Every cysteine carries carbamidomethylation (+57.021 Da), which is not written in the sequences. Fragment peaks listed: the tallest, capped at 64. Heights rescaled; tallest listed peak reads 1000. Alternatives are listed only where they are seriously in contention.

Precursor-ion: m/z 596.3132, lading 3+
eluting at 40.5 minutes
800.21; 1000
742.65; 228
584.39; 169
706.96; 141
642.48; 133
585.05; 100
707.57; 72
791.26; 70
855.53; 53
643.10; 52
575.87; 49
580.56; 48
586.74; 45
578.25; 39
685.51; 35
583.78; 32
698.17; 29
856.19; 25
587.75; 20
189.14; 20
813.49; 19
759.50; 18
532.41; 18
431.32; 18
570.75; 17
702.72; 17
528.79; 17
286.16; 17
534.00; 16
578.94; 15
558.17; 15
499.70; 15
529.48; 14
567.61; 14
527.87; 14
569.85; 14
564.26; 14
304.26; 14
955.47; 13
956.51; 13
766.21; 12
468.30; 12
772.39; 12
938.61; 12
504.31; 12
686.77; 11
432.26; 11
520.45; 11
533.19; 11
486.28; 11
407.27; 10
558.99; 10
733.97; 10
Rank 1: STDAETNAALKTPATAPK
ID confidence: 0.99
Competing matches: n/a
Formula: C75H127N21O29 | Explained intensity: 57% | Bond coverage: 5 of 17 | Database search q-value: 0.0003 | Measured neutral mass: 1785.918 Da | Residues the ladder does not order: S1-T2, E5-K11, P13-K18
Annotation: 584.39 is y6 | 685.51 is y7 | 706.96 is y14++ | 742.65 is y15++ | 800.21 is y16++ | 698.17 is y14-H2O++

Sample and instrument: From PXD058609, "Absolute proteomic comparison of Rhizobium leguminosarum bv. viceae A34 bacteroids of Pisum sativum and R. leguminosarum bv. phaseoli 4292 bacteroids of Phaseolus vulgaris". Sample conditions: material: root nodule bacteroids. Protein cleavage by trypsin. Instrument used: LTQ Orbitrap. Fragmentation used: CID. The fragment scans are low resolution (about ±0.5 m/z).